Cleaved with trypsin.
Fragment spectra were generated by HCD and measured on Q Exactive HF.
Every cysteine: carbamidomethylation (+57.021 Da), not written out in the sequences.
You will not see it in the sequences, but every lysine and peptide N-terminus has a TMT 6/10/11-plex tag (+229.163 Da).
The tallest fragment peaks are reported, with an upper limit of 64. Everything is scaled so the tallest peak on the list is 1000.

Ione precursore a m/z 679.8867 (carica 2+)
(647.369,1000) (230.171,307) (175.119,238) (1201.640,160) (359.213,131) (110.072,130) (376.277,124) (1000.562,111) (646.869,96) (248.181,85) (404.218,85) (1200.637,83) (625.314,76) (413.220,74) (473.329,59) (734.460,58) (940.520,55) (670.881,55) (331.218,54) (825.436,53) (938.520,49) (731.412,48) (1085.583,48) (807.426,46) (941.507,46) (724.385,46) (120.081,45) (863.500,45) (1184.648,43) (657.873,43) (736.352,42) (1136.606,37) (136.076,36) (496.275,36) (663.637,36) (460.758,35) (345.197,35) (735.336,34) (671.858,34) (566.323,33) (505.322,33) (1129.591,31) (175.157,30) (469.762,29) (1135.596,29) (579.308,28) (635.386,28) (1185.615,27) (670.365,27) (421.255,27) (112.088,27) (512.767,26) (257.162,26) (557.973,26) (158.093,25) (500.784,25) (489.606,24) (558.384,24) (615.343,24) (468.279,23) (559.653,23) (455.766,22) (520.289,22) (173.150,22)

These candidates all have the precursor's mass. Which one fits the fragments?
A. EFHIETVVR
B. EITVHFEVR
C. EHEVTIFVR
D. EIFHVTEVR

Candidate C, EHEVTIFVR. b and y ions matched: 6 for A, 6 for B, 17 for C and 6 for D.

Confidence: 99%
Annotation: 110.072 (immonium H) | 112.088 (immonium R-NH3) | 120.081 (immonium F) | 158.093 (y1-NH3) | 175.119 (y1) | 230.171 (whole tag) | 257.162 (y2-NH3) | 331.218 (a1) | 359.213 (b1) | 404.218 (b5-H2O 2+) | 413.220 (b5 2+) | 421.255 (y3) | 460.758 (b6-H2O 2+) | 468.279 (a2) | 469.762 (b6 2+) | 496.275 (b2) | 500.784 (y8 2+) | 625.314 (b3) | 635.386 (y5) | 670.881 (p-H2O 2+) | 724.385 (b4) | 734.460 (y6) | 807.426 (b5-H2O) | 825.436 (b5) | 863.500 (y7) | 938.520 (b6) | 1000.562 (y8) | 1085.583 (b7) | 1184.648 (b8)